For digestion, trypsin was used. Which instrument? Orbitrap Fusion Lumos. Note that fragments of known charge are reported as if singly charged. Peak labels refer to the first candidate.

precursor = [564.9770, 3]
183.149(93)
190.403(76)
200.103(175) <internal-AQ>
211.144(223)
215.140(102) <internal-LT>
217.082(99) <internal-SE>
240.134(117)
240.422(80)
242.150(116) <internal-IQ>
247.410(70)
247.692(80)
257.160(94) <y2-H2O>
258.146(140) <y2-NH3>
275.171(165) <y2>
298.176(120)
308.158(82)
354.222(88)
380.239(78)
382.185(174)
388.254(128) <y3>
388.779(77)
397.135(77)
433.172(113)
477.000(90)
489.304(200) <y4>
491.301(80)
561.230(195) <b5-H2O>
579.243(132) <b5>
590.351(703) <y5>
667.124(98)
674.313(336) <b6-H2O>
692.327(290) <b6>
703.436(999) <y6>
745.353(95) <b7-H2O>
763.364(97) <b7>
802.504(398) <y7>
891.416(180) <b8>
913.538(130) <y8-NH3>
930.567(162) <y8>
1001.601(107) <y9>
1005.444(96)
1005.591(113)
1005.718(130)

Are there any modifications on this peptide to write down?
None.

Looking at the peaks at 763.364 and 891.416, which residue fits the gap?
The match is glutamine (Q): gap 128.052, residue mass 128.059.

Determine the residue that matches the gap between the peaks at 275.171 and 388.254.
Gap 113.083: leucine or isoleucine (L/I), residue mass 113.084.

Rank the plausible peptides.
QSESFLAQVLTTIQK (prob. 99%)

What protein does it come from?
Myosin-2 (MYO2, P19524), residues 1220 to 1234.

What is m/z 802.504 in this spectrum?
At m/z 802.504 the ion is y7, which denotes the last 7 residues (VLTTIQK), charge 1+.

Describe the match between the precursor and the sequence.
Since the calculated m/z is 564.9771, the error works out to -0.1 ppm.

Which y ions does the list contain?
y2, y3, y4, y5, y6, y7, y8 and y9.